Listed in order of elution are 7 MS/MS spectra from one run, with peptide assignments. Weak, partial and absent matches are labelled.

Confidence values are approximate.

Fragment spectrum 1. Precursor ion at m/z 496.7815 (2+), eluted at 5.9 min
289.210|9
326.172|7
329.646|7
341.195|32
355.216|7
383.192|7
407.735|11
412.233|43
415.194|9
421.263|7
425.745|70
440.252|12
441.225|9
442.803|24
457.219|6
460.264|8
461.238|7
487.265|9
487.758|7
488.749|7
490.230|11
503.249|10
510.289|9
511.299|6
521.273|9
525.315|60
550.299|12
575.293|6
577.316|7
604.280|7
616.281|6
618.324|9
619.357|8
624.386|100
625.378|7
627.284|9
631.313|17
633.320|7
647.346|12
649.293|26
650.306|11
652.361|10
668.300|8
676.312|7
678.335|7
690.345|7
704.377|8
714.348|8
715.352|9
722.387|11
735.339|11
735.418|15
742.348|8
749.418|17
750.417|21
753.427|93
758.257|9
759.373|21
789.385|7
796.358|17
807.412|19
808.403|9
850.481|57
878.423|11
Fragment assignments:
341.195  y3
412.233  y4
525.315  y5
624.386  y6
753.427  y7
850.481  y8
425.745  y8++
652.361  b7
735.418  y7-H2O
326.172  int(PEV)
Best candidate: AAPEVIAHGK (very strong)

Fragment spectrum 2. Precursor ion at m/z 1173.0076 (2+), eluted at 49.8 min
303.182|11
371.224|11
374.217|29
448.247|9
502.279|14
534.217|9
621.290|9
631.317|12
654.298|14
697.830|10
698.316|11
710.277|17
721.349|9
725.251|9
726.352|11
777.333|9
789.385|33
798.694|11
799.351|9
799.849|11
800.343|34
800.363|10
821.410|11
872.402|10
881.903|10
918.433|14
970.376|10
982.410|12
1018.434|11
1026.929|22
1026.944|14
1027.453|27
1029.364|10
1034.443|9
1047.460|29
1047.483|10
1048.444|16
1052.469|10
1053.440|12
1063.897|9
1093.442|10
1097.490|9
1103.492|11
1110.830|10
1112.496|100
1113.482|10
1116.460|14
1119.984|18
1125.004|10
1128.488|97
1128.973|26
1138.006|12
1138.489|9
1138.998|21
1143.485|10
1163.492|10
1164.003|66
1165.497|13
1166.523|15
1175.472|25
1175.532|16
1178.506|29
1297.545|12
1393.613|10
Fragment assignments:
303.182  y2
374.217  y3
502.279  y4
631.317  y5
789.385  y7
918.433  y8
1047.460  y9
654.298  y11++
1116.460  y19++
982.410  y17-H2O++
1164.003  precursor-H2O++
Best candidate: LYSSEDQNTLM[Oxidation]EESAEQAQR (strong)

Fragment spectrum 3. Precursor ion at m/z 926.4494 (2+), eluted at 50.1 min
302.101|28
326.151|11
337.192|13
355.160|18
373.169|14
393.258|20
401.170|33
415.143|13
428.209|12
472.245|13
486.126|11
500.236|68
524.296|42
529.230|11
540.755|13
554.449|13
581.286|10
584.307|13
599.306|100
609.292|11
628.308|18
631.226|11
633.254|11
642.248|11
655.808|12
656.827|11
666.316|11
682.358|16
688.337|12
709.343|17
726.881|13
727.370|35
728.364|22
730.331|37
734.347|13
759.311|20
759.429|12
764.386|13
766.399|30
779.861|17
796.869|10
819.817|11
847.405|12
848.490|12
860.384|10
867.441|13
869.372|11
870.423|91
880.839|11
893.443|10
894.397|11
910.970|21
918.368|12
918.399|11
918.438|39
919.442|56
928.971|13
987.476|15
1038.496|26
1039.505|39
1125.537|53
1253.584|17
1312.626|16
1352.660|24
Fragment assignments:
524.296  y4
766.399  y6
867.441  y7
1038.496  y9
1125.537  y10
1253.584  y11
1352.660  y12
401.170  b4
500.236  b5
599.306  b6
727.370  b7
581.286  b6-H2O
709.343  b7-H2O
302.101  int(N[Deamidated]GE)
Best candidate: VN[Deamidated]GEVVQSGNTNQMVFK (strong)

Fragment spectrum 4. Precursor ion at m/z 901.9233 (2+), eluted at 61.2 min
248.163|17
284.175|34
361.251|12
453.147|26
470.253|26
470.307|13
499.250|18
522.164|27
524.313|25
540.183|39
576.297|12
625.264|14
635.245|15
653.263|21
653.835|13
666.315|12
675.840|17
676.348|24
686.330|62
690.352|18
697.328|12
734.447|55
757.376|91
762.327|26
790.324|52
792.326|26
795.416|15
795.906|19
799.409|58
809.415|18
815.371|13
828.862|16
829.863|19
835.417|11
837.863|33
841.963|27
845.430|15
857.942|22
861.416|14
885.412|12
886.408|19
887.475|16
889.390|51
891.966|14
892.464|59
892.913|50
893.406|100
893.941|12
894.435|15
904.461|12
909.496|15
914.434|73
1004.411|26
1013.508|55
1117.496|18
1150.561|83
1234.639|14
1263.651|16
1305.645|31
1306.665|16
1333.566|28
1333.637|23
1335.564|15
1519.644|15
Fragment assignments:
284.175  y2
470.253  y3
686.330  y5
799.409  y6
914.434  y7
1013.508  y8
1150.561  y9
1263.651  y10
675.840  y11++
757.376  y12++
453.147  b3
540.183  b4
653.263  b5
790.324  b6
889.390  b7
1004.411  b8
1117.496  b9
1333.566  b11
1519.644  b12
828.862  b13++
1333.637  y11-NH3
522.164  b4-H2O
635.245  b5-H2O
625.264  a5
762.327  a6
892.913  precursor-H2O++
893.406  precursor-NH3++
676.348  y11++ iso1
Best candidate: C[Propionamide]DYSLHVDISEWHK (very strong)

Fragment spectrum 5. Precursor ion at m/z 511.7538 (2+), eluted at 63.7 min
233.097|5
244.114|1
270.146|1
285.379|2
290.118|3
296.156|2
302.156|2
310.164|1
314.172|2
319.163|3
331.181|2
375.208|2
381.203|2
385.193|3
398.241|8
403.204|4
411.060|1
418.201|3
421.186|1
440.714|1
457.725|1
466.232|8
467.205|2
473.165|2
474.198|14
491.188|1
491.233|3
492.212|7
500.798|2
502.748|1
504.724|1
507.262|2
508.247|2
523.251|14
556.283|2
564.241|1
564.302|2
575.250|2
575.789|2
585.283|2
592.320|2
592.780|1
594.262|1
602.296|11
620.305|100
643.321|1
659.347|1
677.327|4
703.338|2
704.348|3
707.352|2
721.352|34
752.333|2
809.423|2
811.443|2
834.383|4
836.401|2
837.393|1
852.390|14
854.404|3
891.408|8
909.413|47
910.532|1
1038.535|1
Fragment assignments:
319.163  y3
466.232  y4
523.251  y5
620.305  y6
721.352  y7
852.390  y8
909.413  y9
302.156  b3
403.204  b4
704.348  b7
602.296  y6-H2O
703.338  y7-H2O
834.383  y8-H2O
891.408  y9-H2O
385.193  b4-H2O
375.208  a4
502.748  precursor-H2O++
233.097  int(MT)
290.118  int(GMT)
474.198  int(PGFGD)
Best candidate: LGMTPGFGDK (very strong)

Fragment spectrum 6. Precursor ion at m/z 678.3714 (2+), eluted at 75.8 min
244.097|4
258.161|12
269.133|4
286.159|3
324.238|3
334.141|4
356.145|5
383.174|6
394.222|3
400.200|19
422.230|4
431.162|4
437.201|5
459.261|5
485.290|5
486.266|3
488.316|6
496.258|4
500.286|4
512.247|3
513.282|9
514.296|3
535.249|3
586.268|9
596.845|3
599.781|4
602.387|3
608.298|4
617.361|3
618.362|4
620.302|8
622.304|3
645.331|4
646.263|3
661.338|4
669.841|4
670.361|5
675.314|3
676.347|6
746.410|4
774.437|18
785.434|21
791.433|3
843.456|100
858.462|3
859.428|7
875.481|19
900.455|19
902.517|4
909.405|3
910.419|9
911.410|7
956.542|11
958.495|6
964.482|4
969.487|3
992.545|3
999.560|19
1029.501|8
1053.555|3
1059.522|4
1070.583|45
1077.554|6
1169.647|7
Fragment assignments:
488.316  y4
617.361  y5
746.410  y6
843.456  y7
422.230  y7++
956.542  y8
1070.583  y9
1169.647  y10
286.159  b2
400.200  b3
513.282  b4
1053.555  y9-NH3
383.174  b3-NH3
496.258  b4-NH3
258.161  a2
485.290  a4
356.145  int(PEE)
Best candidate: WVNLPEESLLR (very strong)

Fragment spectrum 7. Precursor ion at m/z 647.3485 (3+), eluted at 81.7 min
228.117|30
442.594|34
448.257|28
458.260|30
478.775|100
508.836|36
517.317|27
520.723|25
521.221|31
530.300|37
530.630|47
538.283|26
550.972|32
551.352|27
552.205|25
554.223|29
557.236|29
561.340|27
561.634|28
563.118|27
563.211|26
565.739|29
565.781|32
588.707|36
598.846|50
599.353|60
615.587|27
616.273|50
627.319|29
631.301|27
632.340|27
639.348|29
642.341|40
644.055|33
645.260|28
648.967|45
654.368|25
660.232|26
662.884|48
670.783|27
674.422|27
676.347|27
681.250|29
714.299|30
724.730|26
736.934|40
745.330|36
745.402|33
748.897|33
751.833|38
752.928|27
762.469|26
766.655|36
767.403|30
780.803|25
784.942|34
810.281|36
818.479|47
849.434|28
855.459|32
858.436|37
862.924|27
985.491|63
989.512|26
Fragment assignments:
448.257  y4
561.340  y5
674.422  y6
818.479  y8
598.846  y11++
662.884  y12++
784.942  y14++
616.273  b5
985.491  b8
654.368  y12-NH3++
599.353  y11++ iso1
Best candidate: ELED[Dehydrated]FKLQHGSILGFPK (moderate); else E[Dehydrated]LEDFKLQHGSILGFPK (very weak); else ELE[Dehydrated]DFKLQHGSILGFPK (very weak)
The fragments leave the site open.

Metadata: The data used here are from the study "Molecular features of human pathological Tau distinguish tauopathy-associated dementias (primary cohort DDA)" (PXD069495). The analysed material came from Homo sapiens. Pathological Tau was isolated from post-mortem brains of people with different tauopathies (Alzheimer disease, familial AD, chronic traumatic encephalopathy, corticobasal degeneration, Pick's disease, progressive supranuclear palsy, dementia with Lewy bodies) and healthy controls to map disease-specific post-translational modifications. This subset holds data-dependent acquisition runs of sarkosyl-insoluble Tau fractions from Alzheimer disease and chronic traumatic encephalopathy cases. Experimental condition: material: cerebral cortex; clinical group: chronic traumatic encephalopathy; extract: sarkosyl-insoluble fraction. For digestion, trypsin was used. The spectra were recorded on timsTOF Pro.